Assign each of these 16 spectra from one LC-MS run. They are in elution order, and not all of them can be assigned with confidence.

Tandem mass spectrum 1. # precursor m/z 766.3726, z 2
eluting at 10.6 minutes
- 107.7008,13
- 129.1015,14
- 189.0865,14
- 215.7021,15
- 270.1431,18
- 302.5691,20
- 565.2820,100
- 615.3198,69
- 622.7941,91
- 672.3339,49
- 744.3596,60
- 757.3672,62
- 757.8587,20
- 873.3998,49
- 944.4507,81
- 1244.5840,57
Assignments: y7 615.3198, y8 744.3596, y9 873.3998, y10 944.4507, y12(2+) 565.2820, y13 1244.5840, y13(2+) 622.7941, y14(2+) 672.3339, b2 189.0865, b3-18 270.1431, p-18(2+) 757.3672, p-17(2+) 757.8587
ID: STVN[Deamidated]GKAEEPAGASGR
How sure: fairly high, 90%
Formula: C61H102N20O26 | Explained intensity: 92%

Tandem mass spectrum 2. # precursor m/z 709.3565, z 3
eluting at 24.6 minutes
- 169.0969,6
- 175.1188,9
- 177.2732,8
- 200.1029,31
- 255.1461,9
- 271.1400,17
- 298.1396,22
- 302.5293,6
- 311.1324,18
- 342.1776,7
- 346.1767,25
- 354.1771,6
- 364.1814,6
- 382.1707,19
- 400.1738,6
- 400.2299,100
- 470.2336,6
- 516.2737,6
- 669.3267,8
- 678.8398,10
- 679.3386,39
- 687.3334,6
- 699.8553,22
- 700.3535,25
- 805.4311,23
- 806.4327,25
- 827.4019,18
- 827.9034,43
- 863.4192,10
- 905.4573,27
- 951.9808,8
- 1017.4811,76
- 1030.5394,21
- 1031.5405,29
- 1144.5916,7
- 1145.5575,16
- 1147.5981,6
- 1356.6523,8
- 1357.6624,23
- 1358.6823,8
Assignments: y1 175.1188, y7 805.4311, y10 1030.5394, y11 1144.5916, y13 1356.6523, y13(2+) 678.8398, y16(2+) 827.4019, b3 200.1029, b6 470.2336, y6-17(2+) 346.1767, b4-17 311.1324, b5-17 382.1707, internal AAQ 271.1400, internal PAE 298.1396, internal AAQA 342.1776, y13(2+) 13C 679.3386, y7 13C 806.4327, y16(2+) 13C 827.9034, y10 13C 1031.5405, y13 13C 1357.6624
ID: GAAQAAPAEPDNPGAPEHGPIR picked at isotope +3
How sure: medium, 70%
Close rivals: GAAQAAPAEPDN[Deamidated]PGAPEHGPIR picked at isotope +2 - very low, 20%
A deamidated peptide is hard to tell from a heavier isotope of the unmodified one.

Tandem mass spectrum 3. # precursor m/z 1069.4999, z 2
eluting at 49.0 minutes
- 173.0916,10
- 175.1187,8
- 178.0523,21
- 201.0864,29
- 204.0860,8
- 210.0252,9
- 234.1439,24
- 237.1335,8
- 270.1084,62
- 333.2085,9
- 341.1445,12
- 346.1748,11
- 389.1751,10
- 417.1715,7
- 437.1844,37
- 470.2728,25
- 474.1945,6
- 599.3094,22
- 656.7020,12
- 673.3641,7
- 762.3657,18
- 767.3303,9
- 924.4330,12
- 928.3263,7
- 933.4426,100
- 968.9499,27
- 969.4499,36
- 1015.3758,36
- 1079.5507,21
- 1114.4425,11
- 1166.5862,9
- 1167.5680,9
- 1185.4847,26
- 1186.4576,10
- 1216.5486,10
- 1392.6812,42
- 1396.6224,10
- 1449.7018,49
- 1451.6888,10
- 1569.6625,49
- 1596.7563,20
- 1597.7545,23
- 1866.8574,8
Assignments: y2 234.1439, y3 333.2085, y4 470.2728, y5 599.3094, y6 762.3657, y9 1079.5507, y10 1166.5862, y12 1392.6812, y13 1449.7018, y14 1596.7563, y17(2+) 933.4426, y18(2+) 968.9499, b2 201.0864, y17-18(2+) 924.4330, a2 173.0916, internal HV 237.1335, internal PGD 270.1084, internal APGD 341.1445, internal PGDFG 474.1945, y18(2+) 13C 969.4499, y14 13C 1597.7545
ID: AEAPGDFGPESGFLYEHVSK picked at isotope +1
How sure: high, 99%
Formula: C97H137N23O32 | Explained intensity: 64%

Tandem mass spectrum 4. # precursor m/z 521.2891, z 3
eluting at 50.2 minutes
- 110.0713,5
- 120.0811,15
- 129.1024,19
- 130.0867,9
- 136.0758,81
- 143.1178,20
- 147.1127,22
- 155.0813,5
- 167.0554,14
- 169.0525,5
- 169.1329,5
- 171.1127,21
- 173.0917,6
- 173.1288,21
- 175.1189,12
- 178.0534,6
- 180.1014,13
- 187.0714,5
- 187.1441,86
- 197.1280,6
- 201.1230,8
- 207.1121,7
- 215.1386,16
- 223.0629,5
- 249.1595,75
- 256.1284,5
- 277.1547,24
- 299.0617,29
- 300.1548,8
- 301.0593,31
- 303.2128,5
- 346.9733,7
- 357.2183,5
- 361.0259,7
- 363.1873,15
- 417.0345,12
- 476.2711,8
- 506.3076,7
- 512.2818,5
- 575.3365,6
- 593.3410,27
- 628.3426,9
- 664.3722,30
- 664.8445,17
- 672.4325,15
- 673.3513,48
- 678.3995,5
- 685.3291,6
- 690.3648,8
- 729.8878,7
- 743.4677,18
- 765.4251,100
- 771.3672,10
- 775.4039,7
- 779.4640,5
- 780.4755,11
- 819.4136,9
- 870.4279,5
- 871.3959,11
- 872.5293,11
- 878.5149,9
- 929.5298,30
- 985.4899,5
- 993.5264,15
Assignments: y1 147.1127, y3 363.1873, y4 476.2711, y5 575.3365, y6 690.3648, y7 819.4136, y11(2+) 673.3513, y12(2+) 729.8878, b2 215.1386, b5 628.3426, b8 985.4899, y1-18 129.1024, y1-17 130.0867, y3-18(2+) 173.0917, y11-17(2+) 664.8445, b2-18 197.1280, a2 187.1441
ID: TIQREIEDVLSEK picked at isotope +2
How sure: fairly high, 90%
Formula: C66H114N18O25 | Explained intensity: 27%

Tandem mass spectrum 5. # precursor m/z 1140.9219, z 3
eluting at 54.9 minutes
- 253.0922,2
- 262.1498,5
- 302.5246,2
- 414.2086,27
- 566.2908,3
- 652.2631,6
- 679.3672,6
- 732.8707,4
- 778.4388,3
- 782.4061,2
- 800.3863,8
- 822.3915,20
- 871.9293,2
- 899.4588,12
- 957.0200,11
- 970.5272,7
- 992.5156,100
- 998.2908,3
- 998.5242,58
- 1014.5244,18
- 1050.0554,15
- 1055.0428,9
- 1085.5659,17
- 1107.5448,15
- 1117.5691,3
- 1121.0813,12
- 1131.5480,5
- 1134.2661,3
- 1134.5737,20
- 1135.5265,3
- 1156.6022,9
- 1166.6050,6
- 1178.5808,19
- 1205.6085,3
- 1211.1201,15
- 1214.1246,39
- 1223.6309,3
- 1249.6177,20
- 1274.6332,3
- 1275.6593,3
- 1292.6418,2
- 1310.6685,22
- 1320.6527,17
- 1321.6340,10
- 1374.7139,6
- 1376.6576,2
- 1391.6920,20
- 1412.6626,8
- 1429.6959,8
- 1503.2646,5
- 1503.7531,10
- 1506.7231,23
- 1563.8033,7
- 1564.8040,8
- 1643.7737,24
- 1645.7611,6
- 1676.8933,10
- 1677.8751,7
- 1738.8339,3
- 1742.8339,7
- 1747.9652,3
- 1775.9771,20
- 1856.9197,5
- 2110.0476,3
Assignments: y2 262.1498, y9 992.5156, y10 1107.5448, y11 1178.5808, y12 1249.6177, y13 1320.6527, y14 1391.6920, y15 1506.7231, y16 1643.7737, y16(2+) 822.3915, y17 1742.8339, y17(2+) 871.9293, y21(2+) 1055.0428, y25(2+) 1211.1201, y28(2+) 1374.7139, y31(2+) 1503.2646, b4 414.2086, b8 800.3863, b9 899.4588, b10 998.5242, b12 1166.6050, b13 1223.6309, b14 1310.6685, b16(2+) 732.8707, b17 1563.8033, b17(2+) 782.4061, b18 1676.8933, b19 1775.9771, b20(2+) 957.0200, b21(2+) 1014.5244, b22(2+) 1050.0554, b23(2+) 1085.5659, b24(2+) 1121.0813, b25(2+) 1156.6022, b26(2+) 1214.1246, b13-18 1205.6085, b14-18 1292.6418, a10 970.5272, a19 1747.9652, p-18(3+) 1134.2661, p-17(3+) 1134.5737, internal HD 253.0922, b17 13C 1564.8040
ID: RAADGSLEVVPAGSPGVLVHDAAAADPSQSFALSR picked at isotope +2
How sure: high, 99%
Formula: C147H236N44O50 | Explained intensity: 87%

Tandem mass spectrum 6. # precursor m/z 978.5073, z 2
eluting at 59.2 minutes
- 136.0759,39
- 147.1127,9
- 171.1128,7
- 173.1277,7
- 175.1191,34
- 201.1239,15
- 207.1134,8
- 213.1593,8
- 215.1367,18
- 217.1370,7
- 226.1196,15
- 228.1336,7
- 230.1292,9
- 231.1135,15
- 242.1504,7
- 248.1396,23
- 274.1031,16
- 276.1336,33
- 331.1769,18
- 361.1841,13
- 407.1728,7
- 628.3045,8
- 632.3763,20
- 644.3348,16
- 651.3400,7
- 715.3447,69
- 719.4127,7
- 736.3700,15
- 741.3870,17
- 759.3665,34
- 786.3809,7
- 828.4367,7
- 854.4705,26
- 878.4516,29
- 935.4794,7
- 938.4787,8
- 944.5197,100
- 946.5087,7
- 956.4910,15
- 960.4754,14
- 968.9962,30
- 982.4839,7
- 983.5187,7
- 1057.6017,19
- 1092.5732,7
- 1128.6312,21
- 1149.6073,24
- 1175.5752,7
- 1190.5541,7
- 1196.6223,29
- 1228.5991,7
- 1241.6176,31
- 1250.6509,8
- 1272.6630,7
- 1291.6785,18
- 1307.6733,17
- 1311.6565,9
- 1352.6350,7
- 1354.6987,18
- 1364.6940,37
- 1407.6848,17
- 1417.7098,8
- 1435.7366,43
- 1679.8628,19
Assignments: y1 147.1127, y5 632.3763, y6 719.4127, y8 944.5197, y9 1057.6017, y10 1128.6312, y15 1679.8628, b2 276.1336, a2 248.1396, p-18(2+) 968.9962, imm Y 136.0759
ID: QFPGSFYALPQSPQLFK picked at isotope +1
How sure: medium, 75%
Close rivals: other - very low, 25%

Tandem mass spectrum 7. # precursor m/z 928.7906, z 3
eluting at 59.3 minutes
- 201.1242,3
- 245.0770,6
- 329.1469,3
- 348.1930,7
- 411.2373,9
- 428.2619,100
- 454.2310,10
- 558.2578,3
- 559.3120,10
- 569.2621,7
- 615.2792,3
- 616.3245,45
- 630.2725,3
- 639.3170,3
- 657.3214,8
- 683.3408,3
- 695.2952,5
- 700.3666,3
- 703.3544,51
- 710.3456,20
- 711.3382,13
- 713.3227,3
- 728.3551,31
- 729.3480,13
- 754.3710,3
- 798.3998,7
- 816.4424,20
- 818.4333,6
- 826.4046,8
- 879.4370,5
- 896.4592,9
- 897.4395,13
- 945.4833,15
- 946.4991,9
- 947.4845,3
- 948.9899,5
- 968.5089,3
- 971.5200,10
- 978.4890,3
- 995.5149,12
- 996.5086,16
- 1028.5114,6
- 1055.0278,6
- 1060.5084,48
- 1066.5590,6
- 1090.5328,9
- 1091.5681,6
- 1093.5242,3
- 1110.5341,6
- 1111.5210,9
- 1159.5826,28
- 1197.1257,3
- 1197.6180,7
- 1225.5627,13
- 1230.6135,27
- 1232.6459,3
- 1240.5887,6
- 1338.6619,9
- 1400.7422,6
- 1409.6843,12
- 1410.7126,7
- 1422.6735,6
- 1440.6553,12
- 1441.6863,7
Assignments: y4 428.2619, y5 559.3120, y6 616.3245, y7 703.3544, y8 816.4424, y9 945.4833, y10 1060.5084, y11 1159.5826, y12 1230.6135, y14 1400.7422, y21(2+) 1028.5114, b4 329.1469, b6 558.2578, b7 615.2792, b8 728.3551, b10 896.4592, b11 995.5149, b12 1066.5590, b16 1440.6553, y4-17 411.2373, b8-18 710.3456, b8-17 711.3382, b10-17 879.4370, b11-17 978.4890, b16-18 1422.6735, a8 700.3666, internal LS 201.1242, internal DE 245.0770, internal PAVAD 454.2310, internal PAVADD 569.2621
ID: AAADQTGLPAVADDSGLAVDELSGMPGVR picked at isotope +1
How sure: high, 99%
Formula: C116H191N33O44S | Explained intensity: 69%

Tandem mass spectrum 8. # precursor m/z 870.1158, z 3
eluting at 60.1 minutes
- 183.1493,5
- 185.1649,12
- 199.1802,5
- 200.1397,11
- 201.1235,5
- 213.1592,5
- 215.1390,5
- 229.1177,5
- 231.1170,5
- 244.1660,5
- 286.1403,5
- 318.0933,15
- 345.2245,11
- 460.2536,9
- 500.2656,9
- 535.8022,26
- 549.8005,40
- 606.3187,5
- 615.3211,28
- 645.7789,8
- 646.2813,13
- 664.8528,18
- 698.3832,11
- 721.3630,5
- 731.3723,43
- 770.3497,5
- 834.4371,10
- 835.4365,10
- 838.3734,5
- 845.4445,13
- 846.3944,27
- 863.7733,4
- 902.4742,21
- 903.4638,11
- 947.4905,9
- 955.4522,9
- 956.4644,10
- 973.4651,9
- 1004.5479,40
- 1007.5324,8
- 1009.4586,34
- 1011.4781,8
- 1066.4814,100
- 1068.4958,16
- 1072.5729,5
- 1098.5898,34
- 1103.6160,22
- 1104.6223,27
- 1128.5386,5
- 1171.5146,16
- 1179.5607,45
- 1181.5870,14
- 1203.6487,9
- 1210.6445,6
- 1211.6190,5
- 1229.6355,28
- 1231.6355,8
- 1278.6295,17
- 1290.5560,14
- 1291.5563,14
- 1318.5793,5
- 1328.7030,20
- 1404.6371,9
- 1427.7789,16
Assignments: y3 345.2245, y4 460.2536, y7 731.3723, y8 846.3944, y9 1009.4586, y10 1066.4814, y11 1179.5607, y12 1278.6295, b6 698.3832, b7 845.4445, b8 902.4742, b9(2+) 500.2656, b10 1098.5898, b10(2+) 549.8005, b11 1229.6355, b11(2+) 615.3211, b12 1328.7030, b12(2+) 664.8528, b13 1427.7789, b11-18 1211.6190, b11-18(2+) 606.3187, b19-18(2+) 1007.5324, p-17(3+) 863.7733, internal VI-28 185.1649, internal VI 213.1592, internal VM 231.1170, internal DAV 286.1403
ID: VAREEIFGPVMVVIGYDGVDDAVR picked at isotope +2
How sure: high, 99%
Formula: C116H184N30O36S | Explained intensity: 58%

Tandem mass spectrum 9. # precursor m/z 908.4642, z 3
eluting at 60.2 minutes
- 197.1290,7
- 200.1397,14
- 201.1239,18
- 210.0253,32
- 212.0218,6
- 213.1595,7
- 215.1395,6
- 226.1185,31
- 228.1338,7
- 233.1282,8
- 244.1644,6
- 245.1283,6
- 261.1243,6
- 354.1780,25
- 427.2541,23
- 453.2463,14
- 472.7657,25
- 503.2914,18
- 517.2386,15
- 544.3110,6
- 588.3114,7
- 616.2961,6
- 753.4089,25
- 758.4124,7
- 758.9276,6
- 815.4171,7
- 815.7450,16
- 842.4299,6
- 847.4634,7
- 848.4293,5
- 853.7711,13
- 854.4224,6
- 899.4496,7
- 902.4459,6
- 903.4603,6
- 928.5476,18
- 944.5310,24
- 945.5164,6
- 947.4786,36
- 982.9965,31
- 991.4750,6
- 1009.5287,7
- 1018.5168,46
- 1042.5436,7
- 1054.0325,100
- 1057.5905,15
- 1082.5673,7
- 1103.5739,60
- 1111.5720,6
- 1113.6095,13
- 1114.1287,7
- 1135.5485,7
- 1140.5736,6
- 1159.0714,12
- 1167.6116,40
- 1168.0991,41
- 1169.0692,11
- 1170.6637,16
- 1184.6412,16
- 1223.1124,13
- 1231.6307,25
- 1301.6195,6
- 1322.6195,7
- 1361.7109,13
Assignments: y4 503.2914, y8 944.5310, y8(2+) 472.7657, y13(2+) 753.4089, y16(2+) 947.4786, y17(2+) 982.9965, y18(2+) 1018.5168, y19(2+) 1054.0325, y20(2+) 1103.5739, y21(2+) 1167.6116, y22(2+) 1231.6307, y23(3+) 853.7711, b2 261.1243, b4 517.2386, y9-17 1042.5436, y21-17(2+) 1159.0714, y22-17(2+) 1223.1124, a2 233.1282, p-17(3+) 902.4459, internal QV-28 200.1397, internal SL 201.1239, internal VI 213.1595, internal PQ 226.1185, internal QV 228.1338, internal PQQ 354.1780, internal PQQV 453.2463
ID: YPQQVAAASWDSVIFDIGRDSLQR picked at isotope +1
How sure: fairly high, 90%
Formula: C121H184N34O38 | Explained intensity: 62%

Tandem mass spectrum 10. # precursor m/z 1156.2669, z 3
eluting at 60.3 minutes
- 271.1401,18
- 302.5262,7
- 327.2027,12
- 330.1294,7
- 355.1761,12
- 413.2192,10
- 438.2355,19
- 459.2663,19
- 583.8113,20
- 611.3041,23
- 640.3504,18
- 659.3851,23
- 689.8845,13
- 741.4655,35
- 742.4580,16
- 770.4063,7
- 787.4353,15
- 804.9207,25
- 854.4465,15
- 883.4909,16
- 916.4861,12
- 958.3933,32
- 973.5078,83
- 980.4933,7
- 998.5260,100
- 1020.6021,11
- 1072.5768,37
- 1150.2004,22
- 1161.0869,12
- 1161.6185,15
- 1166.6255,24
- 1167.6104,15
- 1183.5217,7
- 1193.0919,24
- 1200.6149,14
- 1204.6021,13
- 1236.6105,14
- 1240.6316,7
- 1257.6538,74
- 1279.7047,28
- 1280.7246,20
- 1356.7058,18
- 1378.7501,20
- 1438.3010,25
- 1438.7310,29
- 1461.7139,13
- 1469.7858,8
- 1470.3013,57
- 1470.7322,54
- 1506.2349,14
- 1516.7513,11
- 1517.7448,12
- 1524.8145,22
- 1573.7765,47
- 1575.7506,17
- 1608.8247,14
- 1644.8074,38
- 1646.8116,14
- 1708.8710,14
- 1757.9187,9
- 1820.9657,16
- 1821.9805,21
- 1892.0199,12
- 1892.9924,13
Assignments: y4 459.2663, y6 659.3851, y7 787.4353, y8 916.4861, y9 973.5078, y10 1072.5768, y11 1200.6149, y12 1257.6538, y13 1356.7058, y14 1516.7513, y15 1573.7765, y16 1644.8074, y17 1757.9187, b7 770.4063, b8 883.4909, b9 998.5260, b11 1166.6255, b11(2+) 583.8113, b12 1279.7047, b12(2+) 640.3504, b13 1378.7501, b13(2+) 689.8845, b15 1608.8247, b15(2+) 804.9207, b16(2+) 854.4465, b17 1820.9657, b18 1892.0199, y12-17 1240.6316, b28-17(2+) 1438.7310, internal VDD 330.1294, internal PALVDD 611.3041, y14 13C 1517.7448, b17 13C 1821.9805
ID: ALVTRNDLDPALVDDVIAGC[Carbamidomethyl]VGQVGEQSLNIGR picked at isotope +2
How sure: high, 99%
Formula: C146H246N44O51S | Explained intensity: 59%

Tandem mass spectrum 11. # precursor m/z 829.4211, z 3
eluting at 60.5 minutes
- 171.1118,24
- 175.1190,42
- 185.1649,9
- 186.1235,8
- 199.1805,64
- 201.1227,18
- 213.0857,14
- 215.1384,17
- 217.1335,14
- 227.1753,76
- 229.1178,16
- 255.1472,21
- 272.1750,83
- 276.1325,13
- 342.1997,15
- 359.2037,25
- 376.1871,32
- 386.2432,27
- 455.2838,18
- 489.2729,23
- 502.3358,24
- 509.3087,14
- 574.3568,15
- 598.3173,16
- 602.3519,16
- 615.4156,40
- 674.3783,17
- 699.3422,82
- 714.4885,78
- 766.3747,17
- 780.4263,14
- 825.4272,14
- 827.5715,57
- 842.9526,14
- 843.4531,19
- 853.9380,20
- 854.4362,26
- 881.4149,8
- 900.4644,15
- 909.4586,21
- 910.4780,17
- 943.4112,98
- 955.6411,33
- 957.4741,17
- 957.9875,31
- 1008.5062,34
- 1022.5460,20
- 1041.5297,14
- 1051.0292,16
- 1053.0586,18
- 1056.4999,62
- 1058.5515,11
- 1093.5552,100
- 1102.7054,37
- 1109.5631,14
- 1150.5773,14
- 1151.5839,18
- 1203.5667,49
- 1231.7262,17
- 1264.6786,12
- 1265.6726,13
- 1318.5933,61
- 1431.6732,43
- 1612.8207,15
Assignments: y1 175.1190, y6 674.3783, y15(2+) 842.9526, y16(2+) 900.4644, y17(2+) 957.9875, y18(2+) 1008.5062, y20(2+) 1093.5552, b10-18 1109.5631, a2 272.1750, y15(2+) 13C 843.4531
ID: WIGLTDDGRLNLDNLDAVITDR picked at isotope +1
How sure: fairly high, 90%
Formula: C107H173N31O37 | Explained intensity: 20%

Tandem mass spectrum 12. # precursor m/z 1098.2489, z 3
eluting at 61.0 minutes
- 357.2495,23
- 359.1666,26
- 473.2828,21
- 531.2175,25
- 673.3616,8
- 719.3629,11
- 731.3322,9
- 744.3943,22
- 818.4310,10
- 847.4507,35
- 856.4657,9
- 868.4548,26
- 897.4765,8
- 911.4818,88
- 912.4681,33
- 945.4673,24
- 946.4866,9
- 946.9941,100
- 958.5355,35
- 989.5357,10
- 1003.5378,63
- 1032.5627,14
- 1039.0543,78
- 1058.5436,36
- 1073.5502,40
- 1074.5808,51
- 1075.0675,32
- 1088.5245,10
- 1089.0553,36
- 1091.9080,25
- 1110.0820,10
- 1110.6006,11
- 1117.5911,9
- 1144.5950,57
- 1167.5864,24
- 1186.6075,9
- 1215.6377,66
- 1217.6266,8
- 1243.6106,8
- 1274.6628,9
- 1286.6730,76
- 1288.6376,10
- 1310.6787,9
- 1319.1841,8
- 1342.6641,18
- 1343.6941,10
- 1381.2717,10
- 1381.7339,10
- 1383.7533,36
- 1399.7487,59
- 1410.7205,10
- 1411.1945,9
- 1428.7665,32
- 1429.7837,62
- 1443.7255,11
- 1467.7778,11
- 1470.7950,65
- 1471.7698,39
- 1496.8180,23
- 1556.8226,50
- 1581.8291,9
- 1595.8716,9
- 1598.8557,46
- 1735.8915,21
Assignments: y5 473.2828, y7 673.3616, y8 744.3943, y10 958.5355, y11 1073.5502, y12 1144.5950, y13 1215.6377, y14 1286.6730, y15 1399.7487, y16 1470.7950, y17 1598.8557, y18 1735.8915, y18(2+) 868.4548, y24(2+) 1117.5911, y29(2+) 1381.2717, b3 359.1666, b5 531.2175, b7 731.3322, b9 945.4673, b10 1058.5436, b12 1186.6075, b13 1243.6106, b15 1443.7255, b16 1556.8226, b17(2+) 847.4507, b18(2+) 911.4818, b19(2+) 946.9941, b20(2+) 1003.5378, b21(2+) 1039.0543, b22(2+) 1074.5808, b23(2+) 1110.0820, b24(2+) 1167.5864, b26(2+) 1274.6628, y15-18 1381.7339, y17-17 1581.8291, y30-18(2+) 1429.7837, p-18(3+) 1091.9080
ID: RSDGDTVTLIGAGVTLHQALAAADTLAAEGVAAR picked at isotope +1
How sure: high, 99%
Formula: C139H235N43O49 | Explained intensity: 75%

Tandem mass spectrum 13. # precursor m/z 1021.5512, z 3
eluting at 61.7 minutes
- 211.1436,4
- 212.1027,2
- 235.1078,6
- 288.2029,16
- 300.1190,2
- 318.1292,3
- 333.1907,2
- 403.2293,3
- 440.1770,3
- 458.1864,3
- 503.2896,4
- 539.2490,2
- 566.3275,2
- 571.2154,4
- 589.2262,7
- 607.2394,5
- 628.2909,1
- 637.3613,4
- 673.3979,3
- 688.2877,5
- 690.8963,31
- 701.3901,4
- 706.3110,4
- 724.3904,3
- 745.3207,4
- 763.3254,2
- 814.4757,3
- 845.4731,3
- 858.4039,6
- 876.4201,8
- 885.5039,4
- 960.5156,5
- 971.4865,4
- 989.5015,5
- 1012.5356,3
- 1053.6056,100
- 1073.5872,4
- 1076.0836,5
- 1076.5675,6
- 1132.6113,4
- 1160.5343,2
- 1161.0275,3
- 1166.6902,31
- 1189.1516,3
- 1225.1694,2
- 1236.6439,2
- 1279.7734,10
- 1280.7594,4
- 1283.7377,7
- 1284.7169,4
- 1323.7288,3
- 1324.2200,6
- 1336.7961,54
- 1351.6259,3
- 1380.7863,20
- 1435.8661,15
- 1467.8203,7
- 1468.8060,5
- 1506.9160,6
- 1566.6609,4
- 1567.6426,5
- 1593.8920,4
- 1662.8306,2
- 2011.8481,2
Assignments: y3 333.1907, y5 503.2896, y7 673.3979, y9 845.4731, y10 960.5156, y11 1073.5872, y13 1283.7377, y14 1380.7863, y14(2+) 690.8963, y15 1467.8203, b7 566.3275, b8 637.3613, b9 724.3904, b15 1236.6439, b19-18 1662.8306
ID: GPVAGLAASPTSGVADELSPPLLDTAVAGLSAR picked at isotope +2
How sure: fairly high, 90%
Formula: C133H222N36O46 | Explained intensity: 20%

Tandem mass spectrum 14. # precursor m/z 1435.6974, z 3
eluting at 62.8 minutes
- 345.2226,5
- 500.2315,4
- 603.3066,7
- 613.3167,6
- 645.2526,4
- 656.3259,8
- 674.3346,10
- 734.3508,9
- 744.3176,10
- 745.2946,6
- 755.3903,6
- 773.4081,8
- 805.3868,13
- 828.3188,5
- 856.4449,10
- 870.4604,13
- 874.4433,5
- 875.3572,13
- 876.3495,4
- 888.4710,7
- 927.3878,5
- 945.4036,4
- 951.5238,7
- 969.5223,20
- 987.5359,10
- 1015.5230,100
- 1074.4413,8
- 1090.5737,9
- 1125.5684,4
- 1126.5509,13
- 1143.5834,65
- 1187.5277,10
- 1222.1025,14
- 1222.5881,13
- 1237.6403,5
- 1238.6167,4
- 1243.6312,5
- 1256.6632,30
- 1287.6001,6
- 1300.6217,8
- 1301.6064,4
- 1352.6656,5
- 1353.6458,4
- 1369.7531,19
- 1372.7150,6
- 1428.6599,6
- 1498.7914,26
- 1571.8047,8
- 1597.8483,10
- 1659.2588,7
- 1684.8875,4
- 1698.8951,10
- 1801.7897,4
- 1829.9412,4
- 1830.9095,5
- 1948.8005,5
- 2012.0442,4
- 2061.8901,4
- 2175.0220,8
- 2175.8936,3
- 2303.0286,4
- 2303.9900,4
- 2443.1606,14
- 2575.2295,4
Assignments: y3 345.2226, y5 603.3066, y6 734.3508, y7 805.3868, y9 1015.5230, y10 1143.5834, y11 1256.6632, y12 1369.7531, y13 1498.7914, y14 1597.8483, y15 1698.8951, y16 1829.9412, y22 2443.1606, y22(2+) 1222.1025, y23(2+) 1287.6001, y30(2+) 1659.2588, b7 674.3346, b8 773.4081, b9 874.4433, b10 987.5359, y10-18 1125.5684, y10-17 1126.5509, b5-18 500.2315, b7-18 656.3259, b8-18 755.3903, b9-18 856.4449, b10-18 969.5223, internal PEGTEM 645.2526
ID: TTDVTGVVTLPEGTEMVMPGDNTEMTVELIQPIAMEEGLR picked at isotope +1
How sure: fairly high, 90%
Formula: C182H303N45O66S4 | Explained intensity: 66%

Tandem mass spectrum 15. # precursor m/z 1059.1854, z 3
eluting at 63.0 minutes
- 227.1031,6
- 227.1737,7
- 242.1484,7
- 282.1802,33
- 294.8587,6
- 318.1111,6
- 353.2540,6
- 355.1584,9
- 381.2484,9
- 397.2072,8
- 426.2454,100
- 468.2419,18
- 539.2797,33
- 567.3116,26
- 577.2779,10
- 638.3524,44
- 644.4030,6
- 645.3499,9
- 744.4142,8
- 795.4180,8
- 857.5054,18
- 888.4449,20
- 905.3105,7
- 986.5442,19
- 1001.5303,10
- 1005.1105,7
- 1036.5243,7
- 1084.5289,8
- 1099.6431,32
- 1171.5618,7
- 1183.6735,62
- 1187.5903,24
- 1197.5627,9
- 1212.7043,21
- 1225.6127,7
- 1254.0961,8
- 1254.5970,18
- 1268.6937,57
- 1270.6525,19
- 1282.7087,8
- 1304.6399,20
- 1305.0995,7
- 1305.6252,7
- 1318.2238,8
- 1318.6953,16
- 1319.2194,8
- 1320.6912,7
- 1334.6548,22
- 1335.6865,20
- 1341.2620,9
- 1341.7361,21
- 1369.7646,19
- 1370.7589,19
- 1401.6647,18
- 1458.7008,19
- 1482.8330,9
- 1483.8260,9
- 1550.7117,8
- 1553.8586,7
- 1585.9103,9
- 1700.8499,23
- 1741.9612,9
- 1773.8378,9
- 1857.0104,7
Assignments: y4 426.2454, y8 888.4449, y9 1001.5303, y11 1187.5903, y12 1334.6548, y17 1773.8378, b10 1084.5289, b11 1171.5618, b12 1270.6525, b13 1401.6647, b14 1458.7008, b11-18(2+) 577.2779
ID: QSADGRENLLSVMGPGDLFGELSLFDPGPR picked at isotope +1
How sure: fairly high, 90%
Formula: C138H216N38O46S | Explained intensity: 26%

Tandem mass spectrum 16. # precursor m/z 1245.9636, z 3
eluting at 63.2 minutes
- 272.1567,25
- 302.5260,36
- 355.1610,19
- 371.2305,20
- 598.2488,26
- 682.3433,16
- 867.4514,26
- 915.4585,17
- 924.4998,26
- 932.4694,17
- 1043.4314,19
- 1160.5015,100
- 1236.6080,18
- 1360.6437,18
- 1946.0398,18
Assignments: y12 1160.5015, y14 1360.6437, b3 272.1567, b4 371.2305, b16(2+) 867.4514, b18 1946.0398, b9-18 932.4694, internal PEQ 355.1610, internal PEQGAD 598.2488
ID: SLAVIYDTSPSKLTEQLVSWGVLSPEQGADATASDV picked at isotope +1
How sure: low, 60%
Close rivals: other - low, 40%

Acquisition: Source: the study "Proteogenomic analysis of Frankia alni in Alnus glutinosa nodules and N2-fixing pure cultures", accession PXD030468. organism=Frankia alni. Pellets lysed in LDS buffer with bead-beating, short SDS-PAGE, single-band in-gel reduction, iodoacetamide alkylation and trypsin digestion. NanoLC C18 60 min gradient on a Q Exactive HF, Top20 data-dependent acquisition, spectral counting. Experimental condition: strain: ACN14a. Protease used: trypsin. Data acquired on Q Exactive HF.